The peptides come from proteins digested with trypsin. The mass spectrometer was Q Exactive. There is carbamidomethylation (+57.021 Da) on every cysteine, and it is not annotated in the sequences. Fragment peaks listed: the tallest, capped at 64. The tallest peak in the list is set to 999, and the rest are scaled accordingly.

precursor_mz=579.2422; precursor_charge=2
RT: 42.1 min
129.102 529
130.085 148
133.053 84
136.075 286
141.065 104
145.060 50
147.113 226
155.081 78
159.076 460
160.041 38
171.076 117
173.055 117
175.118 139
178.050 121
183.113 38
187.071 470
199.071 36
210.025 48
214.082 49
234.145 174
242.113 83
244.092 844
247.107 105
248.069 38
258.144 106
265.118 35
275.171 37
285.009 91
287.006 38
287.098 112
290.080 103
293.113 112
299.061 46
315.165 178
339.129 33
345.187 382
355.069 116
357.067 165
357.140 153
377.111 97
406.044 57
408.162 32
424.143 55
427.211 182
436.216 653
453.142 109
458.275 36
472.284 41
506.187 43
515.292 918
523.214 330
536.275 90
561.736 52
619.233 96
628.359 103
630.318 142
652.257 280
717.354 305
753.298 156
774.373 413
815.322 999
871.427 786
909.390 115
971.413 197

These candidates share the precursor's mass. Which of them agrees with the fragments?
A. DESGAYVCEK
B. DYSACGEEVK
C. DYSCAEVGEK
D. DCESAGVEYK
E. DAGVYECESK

E, peptide DAGVYECESK. Matched b and y ions per candidate: 1 for A, 1 for B, 1 for C, 1 for D and 9 for E.

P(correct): 99%
Assigned peaks:
147.11: y_1
234.15: y_2
523.21: y_4
652.26: y_5
815.32: y_6
408.16: y_6²⁺
971.41: y_8
187.07: b_2
244.09: b_3
129.10: y_1-H2O
130.09: y_1-NH3
506.19: y_4-NH3
159.08: a_2
377.11: CES internal
453.14: YEC internal
136.08: imm Y